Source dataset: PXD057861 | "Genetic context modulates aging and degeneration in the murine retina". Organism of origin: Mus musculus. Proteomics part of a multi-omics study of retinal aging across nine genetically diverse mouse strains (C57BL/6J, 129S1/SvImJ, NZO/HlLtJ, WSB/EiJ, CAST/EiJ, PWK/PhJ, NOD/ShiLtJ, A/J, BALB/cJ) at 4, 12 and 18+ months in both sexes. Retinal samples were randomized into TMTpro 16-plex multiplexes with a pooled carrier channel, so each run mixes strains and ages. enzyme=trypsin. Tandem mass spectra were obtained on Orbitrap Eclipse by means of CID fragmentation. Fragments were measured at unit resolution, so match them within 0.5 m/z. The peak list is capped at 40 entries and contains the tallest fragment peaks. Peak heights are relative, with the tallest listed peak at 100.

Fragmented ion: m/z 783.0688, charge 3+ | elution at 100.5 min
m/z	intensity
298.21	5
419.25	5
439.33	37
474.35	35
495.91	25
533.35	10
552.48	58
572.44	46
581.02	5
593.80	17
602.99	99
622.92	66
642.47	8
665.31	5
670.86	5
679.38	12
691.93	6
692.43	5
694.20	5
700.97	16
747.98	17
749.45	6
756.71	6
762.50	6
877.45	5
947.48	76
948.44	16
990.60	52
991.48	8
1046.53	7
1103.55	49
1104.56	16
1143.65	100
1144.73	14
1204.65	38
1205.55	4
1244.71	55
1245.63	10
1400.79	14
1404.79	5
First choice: (tmtpro)-AC(cam)EDPLITPVPTSENPFR (firm)
PTMs: a TMTpro tag on the N-terminus and carbamidomethylation on C2
Formula: C97[13C]7H164N24[15N]2O33S
Calculated monoisotopic mass: 2346.1850 Da
Precursor mass error: -0.2 ppm
Intensity explained: 93%
Backbone bonds with an ion: 10 of 17
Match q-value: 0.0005
Protein match: Guanine nucleotide-binding protein G(I)/G(S)/G(O) subunit gamma-3 (Gng3, P63216)
Location: 49-66
Order taken from the database: A1-E3, D4-P5, P11-T12, S13-E14, P16-R18
Fragment matches:
298.21	5	n/a
419.25	5	y3
439.33	37	b5++
474.35	35	y8++
495.91	25	b6++
533.35	10	y4
552.48	58	b7++
572.44	46	y10++
581.02	5	n/a
593.80	17	n/a
602.99	99	b8++
622.92	66	y11++
642.47	8	b9-H2O++
665.31	5	b3
670.86	5	n/a
679.38	12	y12++
691.93	6	b10-H2O++
692.43	5	n/a
694.20	5	n/a
700.97	16	b10++
747.98	17	n/a
749.45	6	y6
756.71	6	n/a
762.50	6	b4-H2O
877.45	5	b5
947.48	76	y8
948.44	16	y8 M+1
990.60	52	b6
991.48	8	b6 M+1
1046.53	7	y9
1103.55	49	b7
1104.56	16	b7 M+1
1143.65	100	y10
1144.73	14	y10 M+1
1204.65	38	b8
1205.55	4	b8 M+1
1244.71	55	y11
1245.63	10	y11 M+1
1400.79	14	b10
1404.79	5	n/a